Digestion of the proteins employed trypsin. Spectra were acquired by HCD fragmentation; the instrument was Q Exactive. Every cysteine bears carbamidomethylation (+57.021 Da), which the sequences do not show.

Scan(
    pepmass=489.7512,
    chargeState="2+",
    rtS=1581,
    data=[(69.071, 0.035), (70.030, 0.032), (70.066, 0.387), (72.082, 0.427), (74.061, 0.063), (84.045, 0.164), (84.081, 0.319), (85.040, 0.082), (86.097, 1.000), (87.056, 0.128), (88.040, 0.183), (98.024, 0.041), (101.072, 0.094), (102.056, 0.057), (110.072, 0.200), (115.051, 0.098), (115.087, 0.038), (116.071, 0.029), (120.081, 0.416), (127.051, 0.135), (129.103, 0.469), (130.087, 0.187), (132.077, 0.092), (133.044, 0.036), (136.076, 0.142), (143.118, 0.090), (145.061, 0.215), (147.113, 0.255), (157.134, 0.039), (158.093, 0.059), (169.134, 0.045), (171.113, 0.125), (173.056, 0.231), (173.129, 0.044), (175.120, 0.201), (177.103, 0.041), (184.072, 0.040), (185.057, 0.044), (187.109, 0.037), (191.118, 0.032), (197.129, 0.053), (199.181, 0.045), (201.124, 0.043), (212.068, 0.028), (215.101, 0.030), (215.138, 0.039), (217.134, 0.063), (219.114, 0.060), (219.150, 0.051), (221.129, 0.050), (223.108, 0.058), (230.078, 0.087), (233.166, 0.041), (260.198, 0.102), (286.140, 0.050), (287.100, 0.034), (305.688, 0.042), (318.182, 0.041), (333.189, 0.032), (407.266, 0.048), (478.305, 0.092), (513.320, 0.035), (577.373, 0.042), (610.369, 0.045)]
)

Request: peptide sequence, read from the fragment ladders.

The precursor is at m/z 489.7512, its charge is 2+, and its neutral mass is 977.488 Da.

y-ion ladder, read starting at the C-terminus, from H2O plus a proton (19.018):
y1 147.113: +128.095 = K
y2 260.198: +113.085 = L/I
y3 407.266: +147.068 = F
y4 478.305: +71.039 = A
y5 577.373: +99.068 = V
Whole peptide (MH+) minus the last y ion: 401.12 = a gap, left open

For the b series, read from the N-terminus and start from a proton (1.007):
b2 173.056: +172.049 = a gap that could be D + G
b3 230.078: +57.022 = G
b4 287.100: +57.022 = G

Across the two ladders, b 287.100 to the complement of y 577.373: 115.03 = D

These steps get as far as [172.049]GGDVAFLK, leaving the gaps open. Any L could be I.

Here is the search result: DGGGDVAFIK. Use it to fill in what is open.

DG accounts for the 172.049 gap (calc. 172.048).
The whole peptide comes to 977.482 Da, against 977.488 measured.

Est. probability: 99%
Identified fragments:
mz,ion
72.082,Imm-V
84.081,Imm-K-NH3
86.097,Imm-L/I
87.056,internal-GG-CO
88.040,a_1
115.051,internal-GG
120.081,Imm-F
129.103,y_1-H2O
130.087,y_1-NH3
143.118,internal-VA-CO
145.061,a_2
147.113,y_1
171.113,internal-VA
173.056,b_2
187.109,internal-DV-CO
191.118,internal-AF-CO
212.068,b_3-H2O
215.101,internal-DV
219.114,internal-AF
230.078,b_3
260.198,y_2
286.140,internal-DVA
287.100,b_4
318.182,internal-VAF
407.266,y_3
478.305,y_4
577.373,y_5